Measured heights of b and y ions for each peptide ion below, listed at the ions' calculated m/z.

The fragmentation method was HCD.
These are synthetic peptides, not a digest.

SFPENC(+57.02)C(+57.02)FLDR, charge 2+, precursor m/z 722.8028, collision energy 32
175.119 25 y_1+
235.108 11 b_2+
290.146 10 y_2+
403.230 4 y_3+
550.298 7 y_4+
605.753 100 y_9++
710.329 12 y_5+
870.360 19 y_6+
984.403 50 y_7+
1113.445 31 y_8+
1210.498 43 y_9+

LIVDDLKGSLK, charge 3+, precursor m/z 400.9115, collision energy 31
147.113 33 y_1+
227.175 26 b_2+
260.197 6 y_2+
266.676 3 y_5++
323.218 25 y_6++
347.229 4 y_3+
380.732 22 y_7++
404.250 51 y_4+
438.245 58 y_8++
487.779 100 y_9++
532.345 36 y_5+
544.322 18 y_10++
645.429 24 y_6+
760.456 35 y_7+
875.483 86 y_8+
974.552 12 y_9+

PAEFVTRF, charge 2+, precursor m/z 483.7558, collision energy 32
166.086 8 y_1+
169.097 46 b_2+
298.140 22 b_3+
322.187 3 y_2+
401.216 2 b_7++
423.235 14 y_3+
445.208 5 b_4+
522.303 30 y_4+
669.372 54 y_5+
798.414 85 y_6+
869.452 100 y_7+

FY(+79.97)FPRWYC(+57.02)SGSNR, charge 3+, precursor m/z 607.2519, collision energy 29
175.119 2 y_1+
340.643 2 y_6++
376.194 1 y_3+
391.105 42 b_2+
396.167 3 b_5++
422.174 1 y_7++
433.215 5 y_4+
489.207 2 b_6++
520.247 15 y_5+
538.174 9 b_3+
570.739 1 b_7++
593.265 6 y_9++
641.791 61 y_10++
650.754 1 b_8++
680.278 14 y_6+
715.325 100 y_11++
791.328 3 b_5+
836.840 62 y_12++
843.341 4 y_7+
977.407 3 b_6+
1029.421 3 y_8+
1140.470 1 b_7+